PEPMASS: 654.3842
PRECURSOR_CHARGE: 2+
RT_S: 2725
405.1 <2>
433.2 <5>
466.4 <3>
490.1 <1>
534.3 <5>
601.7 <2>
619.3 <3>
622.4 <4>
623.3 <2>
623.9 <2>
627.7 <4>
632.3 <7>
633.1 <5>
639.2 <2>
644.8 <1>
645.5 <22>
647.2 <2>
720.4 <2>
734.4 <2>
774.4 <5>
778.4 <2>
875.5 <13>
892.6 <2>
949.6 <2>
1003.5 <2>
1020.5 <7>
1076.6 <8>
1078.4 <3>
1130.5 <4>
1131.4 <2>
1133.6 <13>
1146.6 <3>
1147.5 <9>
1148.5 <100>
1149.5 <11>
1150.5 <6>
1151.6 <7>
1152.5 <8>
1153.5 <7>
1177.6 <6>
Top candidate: (tmtpro)-QTISGTGALR, high
Modifications: a TMTpro tag on the N-terminus; Bond coverage: 6 of 9; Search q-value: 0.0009; Protein match: Aspartate aminotransferase, mitochondrial (Got2, P05202); Measured neutral mass: 1306.754 Da; Termini: one end was not made by the enzyme; Order not fixed by the main ion series: I3-S4, G5-G7
Annotated peaks: 433.2 b(1), 534.3 b(2), 619.3 a(3), 645.5 precursor-H2O(2+), 734.4 b(4), 875.5 y(9), 949.6 b(7), 1003.5 b(8)-NH3, 1020.5 b(8), 1133.6 b(9)

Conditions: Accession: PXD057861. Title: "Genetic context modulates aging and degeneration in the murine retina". Organism: Mus musculus. Recorded for this sample: material: retina; mixed conditions: nine mouse strains at 4, 12 and 18 months, both sexes, plus pooled carrier channel. The digest was prepared with trypsin. Spectra from Orbitrap Eclipse, fragmentation method CID. Fragment m/z values are accurate only to about 0.5.